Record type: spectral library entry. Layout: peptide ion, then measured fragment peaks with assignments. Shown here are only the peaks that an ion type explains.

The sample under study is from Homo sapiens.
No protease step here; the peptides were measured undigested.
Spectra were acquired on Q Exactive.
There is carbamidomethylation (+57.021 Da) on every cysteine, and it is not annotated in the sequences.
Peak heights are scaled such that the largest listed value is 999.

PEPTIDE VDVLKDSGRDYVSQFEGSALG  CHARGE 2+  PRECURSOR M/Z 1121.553
189.121	78	y2
215.103	161	b2
216.097	117	int SQ
314.170	686	b3
427.255	128	b4
492.206	97	int SQFE
533.252	88	y6
670.381	134	b6
680.313	103	y7
846.412	78	b15-H2O 2+
855.423	128	b15 2+
948.462	128	b17 2+
1085.556	160	b10
1347.691	634	b12
1416.697	114	b13-H2O
1562.779	303	b14
1572.722	151	y15
1687.752	166	y16
1815.833	84	y17
1821.837	162	b16-NH3
1838.894	789	b16
1928.907	130	y18
1964.923	425	b18-H2O
1982.928	565	b18
2035.974	732	b19-H2O
2053.983	999	b19
2150.005	166	b20-NH3
2167.064	716	b20
Match probability: 0.99

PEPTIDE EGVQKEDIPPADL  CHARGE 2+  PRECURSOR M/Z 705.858
101.071	15	imm(Q)
102.056	33	a1
132.102	44	y1
141.102	20	int PA-CO
169.097	48	int PA
187.072	45	b2
195.114	23	int PP
229.119	15	y2-H2O
247.129	80	y2
258.146	22	a3
266.150	57	int PPA
268.130	27	b3-H2O
284.126	75	int PAD
286.140	17	b3
381.177	279	int PPAD
396.187	28	b4-H2O
414.200	25	b4
415.220	190	y4
486.259	72	int KEDI
498.752	19	b9 2+
512.274	999	y5
542.297	15	b5
625.352	16	y6
653.330	31	b6-H2O
671.331	14	b6
768.355	82	b7-H2O
786.365	96	b7
871.448	75	a8
881.438	173	b8-H2O
899.448	405	b8
978.487	23	b9-H2O
996.501	64	b9
1164.588	33	b11
Match probability: 0.99